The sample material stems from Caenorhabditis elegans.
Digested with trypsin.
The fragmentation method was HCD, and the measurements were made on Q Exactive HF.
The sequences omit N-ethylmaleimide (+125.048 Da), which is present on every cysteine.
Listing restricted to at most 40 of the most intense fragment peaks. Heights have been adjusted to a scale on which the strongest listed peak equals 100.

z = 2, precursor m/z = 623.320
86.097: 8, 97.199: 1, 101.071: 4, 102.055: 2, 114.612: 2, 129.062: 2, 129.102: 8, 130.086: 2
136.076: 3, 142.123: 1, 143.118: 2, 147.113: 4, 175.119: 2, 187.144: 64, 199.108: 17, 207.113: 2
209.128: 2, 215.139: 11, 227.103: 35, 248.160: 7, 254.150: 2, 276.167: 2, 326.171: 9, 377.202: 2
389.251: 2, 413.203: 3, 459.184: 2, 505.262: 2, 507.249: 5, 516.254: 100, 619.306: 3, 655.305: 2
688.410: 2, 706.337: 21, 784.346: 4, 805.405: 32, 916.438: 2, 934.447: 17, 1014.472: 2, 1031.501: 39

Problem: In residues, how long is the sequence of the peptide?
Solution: 11 amino acid residues.

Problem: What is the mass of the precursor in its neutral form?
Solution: 1244.625 Da; that is (m/z − 1.00728) times 2.

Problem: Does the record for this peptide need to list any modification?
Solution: Nope.

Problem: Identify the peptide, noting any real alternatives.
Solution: TIPEVSNQETK
Conf.: confident, 99%

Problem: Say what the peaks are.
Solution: y1 = 147.11, y2 = 248.16, y3 = 377.20, y4 = 505.26, y5 = 619.31, y6 = 706.34, y7 = 805.41, y8 = 934.45, y9 = 1031.50, y9²⁺ = 516.25, b2 = 215.14, y1-H2O = 129.10, y1-NH3 = 130.09, y8-H2O = 916.44, y9-NH3 = 1014.47, y9-H2O²⁺ = 507.25, a2 = 187.14, internal PE-CO = 199.11, internal PE = 227.10, internal PEV = 326.17, internal PEVS = 413.20, internal SNQE = 459.18, internal PEVSNQ = 655.31, Imm-L/I = 86.10, Imm-Q = 101.07, Imm-E = 102.06